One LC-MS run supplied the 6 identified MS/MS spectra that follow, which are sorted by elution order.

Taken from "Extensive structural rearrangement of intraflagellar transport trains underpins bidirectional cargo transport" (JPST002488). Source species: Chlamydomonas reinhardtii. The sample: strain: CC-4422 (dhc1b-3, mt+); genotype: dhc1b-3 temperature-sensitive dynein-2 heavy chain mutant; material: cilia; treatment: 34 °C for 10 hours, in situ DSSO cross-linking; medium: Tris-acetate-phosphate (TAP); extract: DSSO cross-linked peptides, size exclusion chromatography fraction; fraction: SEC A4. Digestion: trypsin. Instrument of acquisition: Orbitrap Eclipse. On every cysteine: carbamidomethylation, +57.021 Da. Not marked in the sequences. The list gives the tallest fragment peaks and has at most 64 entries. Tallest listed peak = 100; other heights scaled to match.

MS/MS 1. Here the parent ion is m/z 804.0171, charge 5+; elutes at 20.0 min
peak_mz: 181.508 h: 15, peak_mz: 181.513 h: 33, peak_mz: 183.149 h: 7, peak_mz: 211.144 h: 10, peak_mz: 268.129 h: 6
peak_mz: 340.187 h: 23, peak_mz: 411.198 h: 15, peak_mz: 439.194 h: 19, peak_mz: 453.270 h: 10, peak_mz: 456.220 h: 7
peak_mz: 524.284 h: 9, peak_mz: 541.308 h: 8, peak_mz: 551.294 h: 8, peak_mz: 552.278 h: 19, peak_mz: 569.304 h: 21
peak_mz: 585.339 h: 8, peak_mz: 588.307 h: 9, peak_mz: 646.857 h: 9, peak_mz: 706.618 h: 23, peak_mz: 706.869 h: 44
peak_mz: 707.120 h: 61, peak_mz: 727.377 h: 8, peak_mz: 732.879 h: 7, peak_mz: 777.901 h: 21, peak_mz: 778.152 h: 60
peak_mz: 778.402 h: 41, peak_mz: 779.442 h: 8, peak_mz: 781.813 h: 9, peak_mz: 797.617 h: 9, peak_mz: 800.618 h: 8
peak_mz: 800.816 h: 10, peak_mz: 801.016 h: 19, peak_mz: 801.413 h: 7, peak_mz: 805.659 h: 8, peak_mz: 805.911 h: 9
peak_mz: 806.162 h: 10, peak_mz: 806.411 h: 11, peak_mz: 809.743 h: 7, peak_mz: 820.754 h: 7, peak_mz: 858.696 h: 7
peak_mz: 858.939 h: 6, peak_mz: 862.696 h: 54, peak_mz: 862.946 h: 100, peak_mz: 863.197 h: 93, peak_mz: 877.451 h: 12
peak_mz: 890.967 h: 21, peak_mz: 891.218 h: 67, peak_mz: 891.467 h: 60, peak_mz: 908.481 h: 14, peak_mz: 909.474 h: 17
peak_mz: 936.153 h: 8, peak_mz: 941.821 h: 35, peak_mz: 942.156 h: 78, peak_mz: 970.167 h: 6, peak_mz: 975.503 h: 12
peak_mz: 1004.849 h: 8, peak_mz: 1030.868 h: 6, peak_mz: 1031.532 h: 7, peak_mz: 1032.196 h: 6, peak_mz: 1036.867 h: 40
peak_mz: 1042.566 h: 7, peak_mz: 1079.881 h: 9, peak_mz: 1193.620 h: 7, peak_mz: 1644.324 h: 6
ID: GGANGVLPLEPSTPPGLDSSGRELLGHDHISGGKQPLAER (strong)
Order not fixed by the main ion series: G1-V6, P8-L9, P11-S12, P15-L25, G26-D28, H29-I30, S31-Q35, P36-R40
Assigned peaks: y(5) at 585.34 | y(10) at 1042.57 | y(12)^2 at 646.86 | y(15)^2 at 801.41 | y(26)^3 at 909.47 | y(27)^3 at 941.82 | y(28)^3 at 975.50 | y(30)^3 at 1036.87 | y(31)^3 at 1079.88 | b(6) at 456.22 | b(7) at 569.30 | b(9) at 779.44 | b(10) at 908.48 | b(13) at 1193.62 | b(6)-NH3 at 439.19 | b(7)-H2O at 551.29 | b(7)-NH3 at 552.28 | a(7) at 541.31 | precursor-NH3^5 at 800.62 | int PLE at 340.19 | int LPLE at 453.27 | precursor-NH3^5 13C at 800.82 | precursor-NH3^5 13C2 at 801.02 | y(27)^3 13C at 942.16

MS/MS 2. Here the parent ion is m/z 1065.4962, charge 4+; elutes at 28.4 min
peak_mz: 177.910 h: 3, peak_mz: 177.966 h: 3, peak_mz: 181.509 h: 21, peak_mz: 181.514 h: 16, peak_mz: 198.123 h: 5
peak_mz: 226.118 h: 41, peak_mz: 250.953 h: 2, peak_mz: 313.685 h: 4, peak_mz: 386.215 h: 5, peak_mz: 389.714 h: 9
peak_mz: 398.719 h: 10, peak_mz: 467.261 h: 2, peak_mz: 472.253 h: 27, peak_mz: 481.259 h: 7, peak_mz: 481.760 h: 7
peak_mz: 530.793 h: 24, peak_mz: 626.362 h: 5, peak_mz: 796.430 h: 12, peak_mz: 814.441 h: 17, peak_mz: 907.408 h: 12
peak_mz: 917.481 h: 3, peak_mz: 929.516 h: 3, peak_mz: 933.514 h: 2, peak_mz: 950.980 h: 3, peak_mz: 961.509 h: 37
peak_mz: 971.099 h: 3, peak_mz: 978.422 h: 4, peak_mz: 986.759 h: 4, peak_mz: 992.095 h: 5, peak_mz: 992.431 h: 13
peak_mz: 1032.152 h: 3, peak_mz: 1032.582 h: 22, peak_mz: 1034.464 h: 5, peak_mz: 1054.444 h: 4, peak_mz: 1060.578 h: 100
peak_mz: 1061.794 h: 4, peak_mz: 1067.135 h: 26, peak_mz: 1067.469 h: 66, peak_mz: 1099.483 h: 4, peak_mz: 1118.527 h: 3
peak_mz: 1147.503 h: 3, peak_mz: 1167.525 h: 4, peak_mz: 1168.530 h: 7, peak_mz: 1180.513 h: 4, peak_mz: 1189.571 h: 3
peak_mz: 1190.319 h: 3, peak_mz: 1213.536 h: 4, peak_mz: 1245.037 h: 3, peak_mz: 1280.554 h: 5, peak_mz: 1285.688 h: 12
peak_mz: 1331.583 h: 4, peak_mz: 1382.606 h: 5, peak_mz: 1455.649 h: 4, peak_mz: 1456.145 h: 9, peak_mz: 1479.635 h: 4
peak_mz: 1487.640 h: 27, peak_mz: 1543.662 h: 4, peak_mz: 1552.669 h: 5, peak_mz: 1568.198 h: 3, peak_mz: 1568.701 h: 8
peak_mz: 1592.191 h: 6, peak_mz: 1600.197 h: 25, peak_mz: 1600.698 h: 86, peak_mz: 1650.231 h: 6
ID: RAVVAESTFVPQPDTTAEYELNGGCHYVIM(ox)PCTYGPGR (strong)
Order not fixed by the main ion series: R1-E6, S7-T8, P11-Q12, P13-T16, Y19-E20, L21-V28, P31-Y34, G35-R38
Assigned peaks: y(4) at 386.22 | y(8) at 907.41 | y(9) at 1054.44 | y(10) at 1167.53 | y(18)^2 at 1034.46 | y(20)^2 at 1180.51 | y(21)^2 at 1245.04 | y(22)^2 at 1280.55 | y(26)^2 at 1487.64 | y(26)^3 at 992.10 | y(28)^2 at 1600.20 | y(28)^3 at 1067.14 | b(6) at 626.36 | b(6)^2 at 313.69 | b(8) at 814.44 | b(9) at 961.51 | b(9)^2 at 481.26 | b(10) at 1060.58 | b(10)^2 at 530.79 | b(12) at 1285.69 | y(26)-CH4SO^2 at 1455.65 | y(28)-CH4SO^2 at 1568.20 | b(8)-H2O at 796.43 | b(8)-H2O^2 at 398.72 | b(9)-H2O^2 at 472.25 | a(9) at 933.51 | a(10) at 1032.58 | int PQ-CO at 198.12 | int PQ at 226.12 | b(9)^2 13C at 481.76 | y(26)^3 13C at 992.43 | y(28)^3 13C at 1067.47 | y(26)-CH4SO^2 13C at 1456.15 | y(28)-CH4SO^2 13C at 1568.70 | y(28)^2 13C at 1600.70

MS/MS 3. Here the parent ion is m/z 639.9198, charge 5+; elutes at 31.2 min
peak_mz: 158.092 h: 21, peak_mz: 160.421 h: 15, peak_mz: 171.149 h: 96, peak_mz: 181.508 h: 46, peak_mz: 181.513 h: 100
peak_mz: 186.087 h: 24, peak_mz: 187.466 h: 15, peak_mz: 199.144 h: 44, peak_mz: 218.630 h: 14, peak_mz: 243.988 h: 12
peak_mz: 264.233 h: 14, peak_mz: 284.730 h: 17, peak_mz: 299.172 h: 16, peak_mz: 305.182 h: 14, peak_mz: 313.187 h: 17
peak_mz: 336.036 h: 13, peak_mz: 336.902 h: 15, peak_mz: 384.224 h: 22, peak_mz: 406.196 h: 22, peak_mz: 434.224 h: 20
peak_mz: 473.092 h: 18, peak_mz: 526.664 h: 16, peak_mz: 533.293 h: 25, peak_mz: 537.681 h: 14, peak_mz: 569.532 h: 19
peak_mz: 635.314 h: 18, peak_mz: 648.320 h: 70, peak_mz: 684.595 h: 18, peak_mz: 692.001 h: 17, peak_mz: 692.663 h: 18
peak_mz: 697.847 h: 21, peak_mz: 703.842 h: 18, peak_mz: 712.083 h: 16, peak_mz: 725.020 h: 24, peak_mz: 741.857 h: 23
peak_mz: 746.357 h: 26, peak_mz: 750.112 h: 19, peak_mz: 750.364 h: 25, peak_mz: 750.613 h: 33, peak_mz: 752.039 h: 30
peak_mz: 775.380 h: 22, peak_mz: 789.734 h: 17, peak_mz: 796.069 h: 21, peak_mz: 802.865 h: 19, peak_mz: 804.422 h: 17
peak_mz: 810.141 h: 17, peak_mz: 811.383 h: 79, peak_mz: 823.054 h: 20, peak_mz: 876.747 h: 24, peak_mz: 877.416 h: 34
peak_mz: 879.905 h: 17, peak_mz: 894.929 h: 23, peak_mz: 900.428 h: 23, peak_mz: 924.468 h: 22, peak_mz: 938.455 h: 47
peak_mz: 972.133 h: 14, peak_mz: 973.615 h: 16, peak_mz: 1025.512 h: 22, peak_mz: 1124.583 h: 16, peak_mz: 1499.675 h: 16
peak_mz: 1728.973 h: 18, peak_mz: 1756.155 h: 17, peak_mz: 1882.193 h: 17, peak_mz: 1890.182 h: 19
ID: VVNALAWGEHGGVAYAAHHMVTLYDVESAK (strong)
Order not fixed by the main ion series: W7-M20, S28-K30
Assigned peaks: y(3) at 305.18 | y(4) at 434.22 | y(5) at 533.29 | y(6) at 648.32 | y(7) at 811.38 | y(7)^2 at 406.20 | y(8) at 924.47 | y(9) at 1025.51 | y(10) at 1124.58 | y(24)^3 at 876.75 | y(25)^3 at 900.43 | b(2) at 199.14 | b(3) at 313.19 | b(4) at 384.22 | a(2) at 171.15 | int NAL at 299.17

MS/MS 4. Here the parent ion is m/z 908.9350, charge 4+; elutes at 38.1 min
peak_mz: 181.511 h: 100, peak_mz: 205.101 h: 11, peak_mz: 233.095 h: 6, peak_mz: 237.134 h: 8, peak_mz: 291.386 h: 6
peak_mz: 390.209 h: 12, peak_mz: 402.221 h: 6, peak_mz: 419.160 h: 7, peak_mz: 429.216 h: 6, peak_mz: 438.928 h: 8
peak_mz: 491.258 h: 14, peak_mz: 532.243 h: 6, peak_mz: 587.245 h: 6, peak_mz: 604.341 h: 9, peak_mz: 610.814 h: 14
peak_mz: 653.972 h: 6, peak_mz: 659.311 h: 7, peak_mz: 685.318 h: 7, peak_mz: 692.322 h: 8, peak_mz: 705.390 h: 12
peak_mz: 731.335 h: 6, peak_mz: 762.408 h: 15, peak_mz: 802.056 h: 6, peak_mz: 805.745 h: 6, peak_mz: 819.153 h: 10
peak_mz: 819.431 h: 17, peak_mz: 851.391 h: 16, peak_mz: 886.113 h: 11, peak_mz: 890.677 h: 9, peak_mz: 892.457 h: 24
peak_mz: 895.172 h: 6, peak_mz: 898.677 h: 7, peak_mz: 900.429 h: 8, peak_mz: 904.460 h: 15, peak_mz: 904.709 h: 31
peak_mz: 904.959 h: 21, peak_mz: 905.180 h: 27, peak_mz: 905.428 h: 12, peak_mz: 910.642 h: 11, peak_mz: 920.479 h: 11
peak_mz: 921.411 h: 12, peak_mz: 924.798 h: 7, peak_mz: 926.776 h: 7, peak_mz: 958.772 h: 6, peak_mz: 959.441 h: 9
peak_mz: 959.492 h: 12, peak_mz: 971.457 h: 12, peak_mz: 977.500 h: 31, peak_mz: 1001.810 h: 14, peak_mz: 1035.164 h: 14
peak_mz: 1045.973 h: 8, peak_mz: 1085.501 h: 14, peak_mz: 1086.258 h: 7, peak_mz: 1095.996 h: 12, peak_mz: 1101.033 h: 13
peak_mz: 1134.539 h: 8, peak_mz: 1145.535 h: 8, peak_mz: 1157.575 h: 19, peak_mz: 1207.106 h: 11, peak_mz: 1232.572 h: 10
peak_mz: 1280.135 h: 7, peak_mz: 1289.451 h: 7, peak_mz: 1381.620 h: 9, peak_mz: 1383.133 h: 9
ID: MTEGLVKLPDVCVTDKNDTFHFNNETFGTFR (strong)
Order not fixed by the main ion series: M1-T2, E3-G4, V6-K7, L8-C12, T14-F20, E25-R31
Assigned peaks: y(7)^2 at 429.22 | y(8) at 971.46 | y(9) at 1085.50 | y(10) at 1232.57 | y(11)^2 at 685.32 | y(18)^2 at 1096.00 | y(19)^2 at 1145.54 | y(24)^3 at 958.77 | b(2) at 233.10 | b(4) at 419.16 | b(5) at 532.24 | a(2) at 205.10
Probable co-eluting peptide: VHYETTGPEIWSATDGKVDILVSGVGTGGTITGTGR (4+), giving b(2) at 237.13 | y(4) at 390.21 | y(5) at 491.26 | y(6) at 604.34 | y(7) at 705.39 | b(6) at 731.34 | y(8) at 762.41 | y(9) at 819.43 | y(10) at 920.48 | y(11) at 977.50

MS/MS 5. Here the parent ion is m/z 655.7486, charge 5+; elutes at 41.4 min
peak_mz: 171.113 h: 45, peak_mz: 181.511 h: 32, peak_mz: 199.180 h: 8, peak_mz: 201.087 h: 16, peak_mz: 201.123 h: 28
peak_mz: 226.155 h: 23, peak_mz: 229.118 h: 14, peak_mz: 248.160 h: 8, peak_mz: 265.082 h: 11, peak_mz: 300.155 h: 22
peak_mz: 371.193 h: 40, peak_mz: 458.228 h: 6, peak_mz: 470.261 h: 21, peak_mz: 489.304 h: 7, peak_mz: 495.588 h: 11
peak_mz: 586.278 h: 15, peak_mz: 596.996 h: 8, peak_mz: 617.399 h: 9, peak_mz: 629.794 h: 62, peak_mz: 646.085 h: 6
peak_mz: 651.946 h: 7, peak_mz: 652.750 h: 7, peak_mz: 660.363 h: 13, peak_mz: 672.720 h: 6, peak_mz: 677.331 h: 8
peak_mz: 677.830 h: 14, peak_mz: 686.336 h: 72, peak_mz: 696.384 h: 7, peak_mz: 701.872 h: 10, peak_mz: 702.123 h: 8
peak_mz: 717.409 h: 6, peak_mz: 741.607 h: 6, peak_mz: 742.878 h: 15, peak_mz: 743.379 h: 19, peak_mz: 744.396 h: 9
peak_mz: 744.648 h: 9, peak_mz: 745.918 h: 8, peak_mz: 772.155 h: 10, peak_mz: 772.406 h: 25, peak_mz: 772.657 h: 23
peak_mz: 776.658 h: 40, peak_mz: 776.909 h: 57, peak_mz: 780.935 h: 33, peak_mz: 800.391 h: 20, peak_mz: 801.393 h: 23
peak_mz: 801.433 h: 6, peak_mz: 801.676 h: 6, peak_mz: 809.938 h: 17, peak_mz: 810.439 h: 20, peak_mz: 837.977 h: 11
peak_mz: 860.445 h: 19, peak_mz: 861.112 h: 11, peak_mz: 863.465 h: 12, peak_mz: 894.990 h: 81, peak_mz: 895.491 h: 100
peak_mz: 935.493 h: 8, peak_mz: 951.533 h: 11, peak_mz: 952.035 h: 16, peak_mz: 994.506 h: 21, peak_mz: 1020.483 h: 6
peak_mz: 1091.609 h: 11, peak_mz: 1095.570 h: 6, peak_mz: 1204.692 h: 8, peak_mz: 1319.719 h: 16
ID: AVEAVPKPPVKEVTDIDILSYM(ox)MDKGAITK (strong)
Order not fixed by the main ion series: A1-V2, P6-D15, L19-M22, M23-D24, G26-I28, T29-K30
Assigned peaks: y(2) at 248.16 | y(5) at 489.30 | y(6) at 617.40 | y(8) at 863.47 | y(14)^2 at 801.39 | b(2) at 171.11 | b(3) at 300.16 | b(4) at 371.19 | b(5) at 470.26 | b(15)^2 at 780.94 | b(17)^2 at 894.99 | b(17)^3 at 597.00 | b(18)^2 at 951.53 | b(17)^2 13C at 895.49 | b(18)^2 13C at 952.04

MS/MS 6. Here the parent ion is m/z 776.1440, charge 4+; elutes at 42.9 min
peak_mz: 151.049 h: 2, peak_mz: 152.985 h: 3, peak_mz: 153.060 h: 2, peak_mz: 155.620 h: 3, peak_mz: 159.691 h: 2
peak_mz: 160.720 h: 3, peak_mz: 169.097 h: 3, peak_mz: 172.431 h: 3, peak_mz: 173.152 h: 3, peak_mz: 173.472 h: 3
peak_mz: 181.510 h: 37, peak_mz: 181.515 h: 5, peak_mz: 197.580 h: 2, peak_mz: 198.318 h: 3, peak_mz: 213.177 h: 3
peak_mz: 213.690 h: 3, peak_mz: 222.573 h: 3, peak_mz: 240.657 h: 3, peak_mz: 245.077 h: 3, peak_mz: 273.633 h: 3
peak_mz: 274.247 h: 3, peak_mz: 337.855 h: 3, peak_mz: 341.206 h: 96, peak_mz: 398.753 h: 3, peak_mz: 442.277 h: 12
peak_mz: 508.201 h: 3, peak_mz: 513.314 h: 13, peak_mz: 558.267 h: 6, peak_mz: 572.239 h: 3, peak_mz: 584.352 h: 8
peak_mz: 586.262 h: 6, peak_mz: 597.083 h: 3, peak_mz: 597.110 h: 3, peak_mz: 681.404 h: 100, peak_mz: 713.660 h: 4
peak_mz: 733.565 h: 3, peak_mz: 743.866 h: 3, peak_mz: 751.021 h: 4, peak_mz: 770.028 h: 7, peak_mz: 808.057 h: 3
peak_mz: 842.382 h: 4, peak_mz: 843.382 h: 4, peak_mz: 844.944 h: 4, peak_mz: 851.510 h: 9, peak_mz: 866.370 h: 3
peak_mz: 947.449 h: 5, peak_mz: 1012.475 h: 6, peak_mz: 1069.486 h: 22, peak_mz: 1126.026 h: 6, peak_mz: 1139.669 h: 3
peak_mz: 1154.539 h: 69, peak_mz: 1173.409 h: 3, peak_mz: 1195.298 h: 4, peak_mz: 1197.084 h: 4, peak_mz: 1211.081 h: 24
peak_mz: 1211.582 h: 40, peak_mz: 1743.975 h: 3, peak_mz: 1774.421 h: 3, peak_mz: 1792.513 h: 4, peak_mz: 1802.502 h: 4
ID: GVEYHPVELQFCHSPIEDLGIPAAGPLR (strong)
Order not fixed by the main ion series: G1-H5, P6-S14, P15-I16, E17-D18, G25-R28
Assigned peaks: y(4) at 442.28 | y(5) at 513.31 | y(6) at 584.35 | y(7) at 681.40 | y(7)^2 at 341.21 | y(9) at 851.51 | b(5) at 586.26 | b(14)^2 at 842.38 | b(16)^2 at 947.45 | b(18)^2 at 1069.49 | b(19)^2 at 1126.03 | b(19)^3 at 751.02 | b(20)^2 at 1154.54 | b(20)^3 at 770.03 | b(21)^2 at 1211.08 | a(5) at 558.27 | int PA at 169.10 | int ED at 245.08 | b(21)^2 13C at 1211.58